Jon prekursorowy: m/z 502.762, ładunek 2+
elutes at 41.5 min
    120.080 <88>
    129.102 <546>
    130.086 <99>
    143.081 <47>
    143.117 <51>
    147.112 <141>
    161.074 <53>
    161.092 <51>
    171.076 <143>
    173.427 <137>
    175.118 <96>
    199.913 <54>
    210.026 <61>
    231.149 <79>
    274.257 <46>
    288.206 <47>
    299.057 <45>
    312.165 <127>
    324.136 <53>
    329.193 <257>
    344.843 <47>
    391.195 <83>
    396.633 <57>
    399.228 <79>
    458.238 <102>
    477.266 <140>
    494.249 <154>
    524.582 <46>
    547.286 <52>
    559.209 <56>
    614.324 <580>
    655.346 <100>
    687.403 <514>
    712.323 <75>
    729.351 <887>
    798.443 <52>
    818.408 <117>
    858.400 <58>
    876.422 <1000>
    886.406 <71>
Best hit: KFDGVEGPR (0.99)
Molecular formula: C44H69N13O14
Bonds covered: 6 of 8
Source protein: La-related protein 1 (LARP1, Q6PKG0)
Position in protein: 367-375
Taxon: Homo sapiens
Assigned peaks: immonium F (120.080) | y1 (175.118) | y3-17 (312.165) | y3 (329.193) | b3 (391.195) | y4 (458.238) | parent-17(2+) (494.249) | b5 (547.286) | y6 (614.324) | y7-17 (712.323) | y7 (729.351) | y8-18 (858.400) | y8 (876.422)

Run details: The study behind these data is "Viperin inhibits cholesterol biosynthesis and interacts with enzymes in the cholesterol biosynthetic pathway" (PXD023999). The biological source of the sample is Homo sapiens. Digested with trypsin. Data were collected with HCD fragmentation on Orbitrap Fusion.